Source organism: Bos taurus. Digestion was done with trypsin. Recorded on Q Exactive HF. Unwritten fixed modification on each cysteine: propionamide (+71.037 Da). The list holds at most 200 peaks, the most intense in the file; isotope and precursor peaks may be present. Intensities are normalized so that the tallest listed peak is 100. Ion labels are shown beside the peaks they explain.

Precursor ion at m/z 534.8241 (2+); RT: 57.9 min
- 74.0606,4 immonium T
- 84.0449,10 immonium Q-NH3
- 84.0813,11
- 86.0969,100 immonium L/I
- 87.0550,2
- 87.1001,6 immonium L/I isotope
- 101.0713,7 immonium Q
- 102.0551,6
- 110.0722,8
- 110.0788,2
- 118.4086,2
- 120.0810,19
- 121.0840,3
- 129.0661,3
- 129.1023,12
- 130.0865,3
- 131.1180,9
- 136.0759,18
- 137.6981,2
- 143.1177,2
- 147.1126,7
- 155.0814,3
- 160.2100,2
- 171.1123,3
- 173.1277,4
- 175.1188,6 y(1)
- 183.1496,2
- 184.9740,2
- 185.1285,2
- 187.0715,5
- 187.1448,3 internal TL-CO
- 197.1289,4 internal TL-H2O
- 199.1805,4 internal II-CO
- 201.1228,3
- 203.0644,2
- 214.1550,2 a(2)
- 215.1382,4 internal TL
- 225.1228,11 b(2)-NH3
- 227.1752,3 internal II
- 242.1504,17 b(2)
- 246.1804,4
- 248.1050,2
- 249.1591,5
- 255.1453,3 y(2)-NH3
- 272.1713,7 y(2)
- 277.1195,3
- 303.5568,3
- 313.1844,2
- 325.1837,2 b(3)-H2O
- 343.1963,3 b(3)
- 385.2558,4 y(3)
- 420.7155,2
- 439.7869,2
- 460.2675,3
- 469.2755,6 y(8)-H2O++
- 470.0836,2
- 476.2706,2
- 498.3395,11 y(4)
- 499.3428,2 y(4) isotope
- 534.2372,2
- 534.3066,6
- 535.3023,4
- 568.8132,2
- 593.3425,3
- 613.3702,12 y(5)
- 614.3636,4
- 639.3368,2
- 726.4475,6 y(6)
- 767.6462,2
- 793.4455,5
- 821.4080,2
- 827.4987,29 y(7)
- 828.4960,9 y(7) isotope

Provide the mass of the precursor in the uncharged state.
Take the m/z, subtract 1.00728, multiply what remains by 2, and you get 1067.634 Da.

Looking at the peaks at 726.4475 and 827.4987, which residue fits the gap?
The gap is 101.0512, which matches threonine (T), residue mass 101.0477.

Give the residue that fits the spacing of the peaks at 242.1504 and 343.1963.
With a residue mass of 101.0477, threonine (T) matches the gap of 101.0459.

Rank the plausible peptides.
IQTLDIIPR - 0.99

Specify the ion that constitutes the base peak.
m/z 86.0969 is labelled immonium L/I, which refers to the immonium ion of leucine or isoleucine.

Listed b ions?
b2 and b3.

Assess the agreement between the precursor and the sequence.
-0.2 ppm, based on a calculated m/z of 534.8242.